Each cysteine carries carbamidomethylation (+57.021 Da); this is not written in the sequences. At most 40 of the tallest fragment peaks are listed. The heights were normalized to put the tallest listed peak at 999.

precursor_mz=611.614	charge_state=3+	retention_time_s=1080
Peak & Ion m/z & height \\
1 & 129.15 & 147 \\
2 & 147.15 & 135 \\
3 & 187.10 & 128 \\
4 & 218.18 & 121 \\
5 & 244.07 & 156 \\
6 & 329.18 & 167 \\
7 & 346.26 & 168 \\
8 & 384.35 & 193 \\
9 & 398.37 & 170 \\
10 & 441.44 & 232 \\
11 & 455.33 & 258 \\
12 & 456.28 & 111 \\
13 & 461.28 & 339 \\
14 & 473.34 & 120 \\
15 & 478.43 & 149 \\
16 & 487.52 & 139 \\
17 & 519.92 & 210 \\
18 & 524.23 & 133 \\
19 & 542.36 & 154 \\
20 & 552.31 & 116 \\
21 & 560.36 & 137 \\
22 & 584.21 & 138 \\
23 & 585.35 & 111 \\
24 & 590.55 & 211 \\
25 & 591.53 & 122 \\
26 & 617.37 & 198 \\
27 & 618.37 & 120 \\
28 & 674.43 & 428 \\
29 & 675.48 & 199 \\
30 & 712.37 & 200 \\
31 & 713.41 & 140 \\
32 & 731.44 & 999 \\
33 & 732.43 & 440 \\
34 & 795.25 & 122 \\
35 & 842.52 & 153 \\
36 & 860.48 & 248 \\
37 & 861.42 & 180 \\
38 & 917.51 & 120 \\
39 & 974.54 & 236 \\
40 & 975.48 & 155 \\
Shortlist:
* LGM[Oxidation]HSLGM[Oxidation]GGEGGGVDQAK (0.99)
Calculated mass: 1831.8193 Da
Share of listed intensity explained: 64%
Backbone bonds with an ion: 13 of 18
Organism: Toxoplasma gondii
Measured neutral mass: 1831.820 Da
Residues the ladder does not order: L1-H4, S5-G7
Assigned peaks:
147.15 y1+
218.18 y2+
346.26 y3+
461.28 y4+
560.36 y5+
617.37 y6+
674.43 y7+
731.44 y8+
917.51 y10+
974.54 y11+
455.33 b4+
712.37 b7+
487.52 b10++
129.15 y1-H2O+
524.23 b5-H2O+
478.43 b10-H2O++
542.36 b5+ or y5-H2O+
860.48 y9+ or y18++
675.48 y7+ isotope
732.43 y8+ isotope
975.48 y11+ isotope

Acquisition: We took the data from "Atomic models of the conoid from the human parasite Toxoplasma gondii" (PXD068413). The sample originates from Toxoplasma gondii. Proteins were subjected to digestion with trypsin. MS instrument: Orbitrap Eclipse. Fragment tolerance: 0.5 m/z.